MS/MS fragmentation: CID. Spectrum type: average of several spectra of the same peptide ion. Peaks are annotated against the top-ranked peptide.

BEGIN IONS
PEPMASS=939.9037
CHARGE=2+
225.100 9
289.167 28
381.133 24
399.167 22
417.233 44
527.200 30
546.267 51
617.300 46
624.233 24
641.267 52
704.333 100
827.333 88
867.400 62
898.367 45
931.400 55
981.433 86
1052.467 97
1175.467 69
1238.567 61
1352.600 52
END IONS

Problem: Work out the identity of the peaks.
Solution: 289.167 (y2), 417.233 (y3), 546.267 (y4), 617.300 (y5), 704.333 (y6), 867.400 (y7), 981.433 (y8), 1052.467 (y9), 1238.567 (y10), 1352.600 (y11), 399.167 (b4), 527.200 (b5), 641.267 (b6), 827.333 (b7), 898.367 (b8), 1175.467 (b10), 381.133 (b4-H2O), 624.233 (b6-NH3), 931.400 (prec-NH3++)

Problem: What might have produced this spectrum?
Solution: Q[-17.0265]ASEQNWANYSAEQNR
Reliability: high

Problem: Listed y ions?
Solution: y2, y3, y4, y5, y6, y7, y8, y9, y10 and y11.

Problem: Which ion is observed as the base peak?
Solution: m/z: 704.333 | Ion: y6 | Description: the last 6 residues (SAEQNR), charge 1+

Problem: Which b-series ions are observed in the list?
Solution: b4, b5, b6, b7, b8 and b10.

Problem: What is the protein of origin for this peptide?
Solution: Gap junction alpha-1 protein (Gja1, P08050), residues 304 to 319.